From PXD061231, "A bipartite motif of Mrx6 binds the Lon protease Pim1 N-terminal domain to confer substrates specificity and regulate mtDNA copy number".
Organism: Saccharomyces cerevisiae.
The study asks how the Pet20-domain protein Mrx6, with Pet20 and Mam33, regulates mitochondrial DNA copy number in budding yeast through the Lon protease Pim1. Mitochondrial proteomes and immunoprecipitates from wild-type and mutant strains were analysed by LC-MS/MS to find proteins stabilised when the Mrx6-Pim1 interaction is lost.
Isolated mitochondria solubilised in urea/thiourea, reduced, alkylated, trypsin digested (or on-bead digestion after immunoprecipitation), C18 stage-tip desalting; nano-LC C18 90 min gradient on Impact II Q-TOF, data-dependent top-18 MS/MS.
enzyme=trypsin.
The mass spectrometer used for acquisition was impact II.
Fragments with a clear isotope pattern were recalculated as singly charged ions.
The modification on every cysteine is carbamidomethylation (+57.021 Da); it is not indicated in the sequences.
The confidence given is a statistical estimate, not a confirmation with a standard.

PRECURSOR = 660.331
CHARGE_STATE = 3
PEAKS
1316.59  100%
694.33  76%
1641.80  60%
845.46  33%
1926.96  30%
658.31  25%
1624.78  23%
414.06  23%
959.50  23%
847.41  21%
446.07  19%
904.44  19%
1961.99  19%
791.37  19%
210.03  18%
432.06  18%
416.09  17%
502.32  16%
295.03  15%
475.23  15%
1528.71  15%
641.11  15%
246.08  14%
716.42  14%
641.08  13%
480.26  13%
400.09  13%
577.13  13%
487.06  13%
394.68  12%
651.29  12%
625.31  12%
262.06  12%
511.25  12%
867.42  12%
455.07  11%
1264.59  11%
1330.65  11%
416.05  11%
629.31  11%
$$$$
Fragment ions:
502.32	y4
716.42	y6
845.46	y7
959.50	y8
480.26	y8²⁺
694.33	b6
791.37	b7
475.23	b9²⁺
867.42	y16-H2O²⁺
Shortlist: {"NLSHNQPTGANEDVELLK": 0.90}
Chemical formula: C83H135N25O31 | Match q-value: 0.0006 | From protein: Nuclear fusion protein BIK1 (BIK1, P11709) | Residues: 293-310 | Order taken from the database: N1-Q6, T8-G9, D13-V14, E15-K18